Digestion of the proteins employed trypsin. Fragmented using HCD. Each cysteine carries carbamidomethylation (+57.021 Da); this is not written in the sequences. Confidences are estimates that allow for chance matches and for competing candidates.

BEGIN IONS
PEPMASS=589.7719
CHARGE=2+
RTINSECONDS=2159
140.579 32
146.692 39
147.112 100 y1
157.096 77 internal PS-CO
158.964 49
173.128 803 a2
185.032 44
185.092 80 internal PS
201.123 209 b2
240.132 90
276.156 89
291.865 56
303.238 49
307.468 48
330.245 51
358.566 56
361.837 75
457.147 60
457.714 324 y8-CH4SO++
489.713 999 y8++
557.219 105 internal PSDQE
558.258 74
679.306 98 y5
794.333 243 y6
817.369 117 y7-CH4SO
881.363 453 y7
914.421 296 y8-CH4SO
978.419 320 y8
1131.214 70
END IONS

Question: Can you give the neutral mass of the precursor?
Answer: Neutral mass: 1177.529 Da; formula: (m/z − 1.00728) × 2.

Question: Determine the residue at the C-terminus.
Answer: Lysine [K].

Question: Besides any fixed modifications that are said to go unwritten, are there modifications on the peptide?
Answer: Yes, this peptide carries oxidation on M8.

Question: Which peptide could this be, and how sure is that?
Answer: SIPSDQEM[Oxidation]QK
Certainty: 99%

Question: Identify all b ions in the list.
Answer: b2.

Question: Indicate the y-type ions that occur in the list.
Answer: y1, y5, y6, y7 and y8.

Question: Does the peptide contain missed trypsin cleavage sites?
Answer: No.